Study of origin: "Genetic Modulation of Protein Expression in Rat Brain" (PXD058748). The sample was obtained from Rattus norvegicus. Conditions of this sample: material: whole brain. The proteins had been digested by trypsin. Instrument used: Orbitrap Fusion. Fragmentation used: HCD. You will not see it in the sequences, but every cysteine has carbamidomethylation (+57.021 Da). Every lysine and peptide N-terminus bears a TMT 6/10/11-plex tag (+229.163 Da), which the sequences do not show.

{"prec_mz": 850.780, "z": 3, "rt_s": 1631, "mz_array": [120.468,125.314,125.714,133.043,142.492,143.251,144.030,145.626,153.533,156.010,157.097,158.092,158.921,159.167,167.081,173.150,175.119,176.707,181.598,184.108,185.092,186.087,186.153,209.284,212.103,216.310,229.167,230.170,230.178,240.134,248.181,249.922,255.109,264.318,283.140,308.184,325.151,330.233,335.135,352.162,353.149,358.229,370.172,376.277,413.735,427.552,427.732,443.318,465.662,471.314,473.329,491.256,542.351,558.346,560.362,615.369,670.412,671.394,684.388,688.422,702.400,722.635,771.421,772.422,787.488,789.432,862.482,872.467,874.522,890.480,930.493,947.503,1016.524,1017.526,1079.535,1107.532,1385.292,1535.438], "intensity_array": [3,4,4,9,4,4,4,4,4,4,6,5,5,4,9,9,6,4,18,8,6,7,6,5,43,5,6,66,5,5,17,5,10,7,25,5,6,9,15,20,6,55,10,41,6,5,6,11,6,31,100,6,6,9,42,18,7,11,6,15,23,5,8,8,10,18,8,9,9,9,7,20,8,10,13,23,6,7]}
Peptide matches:
1) QISGSSTGCLSSPNASVQSPK - 0.99
Chemical formula: C100[13C]8H182N28[15N]2O38S
Calculated monoisotopic mass: 2549.3161 Da
Matched intensity: 71%
Backbone bonds with an ion: 15 of 20
Neutral mass: 2549.318 Da
Residues whose order the peaks leave open: L10-A15
Marked peaks:
  133.04 immonium C(cam)
  157.10 SP-CO internal
  158.09 NA-CO internal
  167.08 SP-H2O internal
  184.11 PN-CO internal
  185.09 SP internal
  186.09 NA internal
  212.10 PN internal
  230.17 intact tag
  283.14 PNA internal
  330.23 a1
  358.23 b1
  370.17 SPNA internal
  376.28 y1
  443.32 a2
  471.31 b2
  473.33 y2
  542.35 y3-H2O
  558.35 b3
  560.36 y3
  615.37 b4
  670.41 y4-H2O
  671.39 y4-NH3
  684.39 b5-H2O
  688.42 y4
  702.40 b5
  771.42 b6-H2O
  787.49 y5
  789.43 b6
  862.48 a7
  872.47 b7-H2O
  874.52 y6
  890.48 b7
  947.50 b8
  1079.54 a9
  1107.53 b9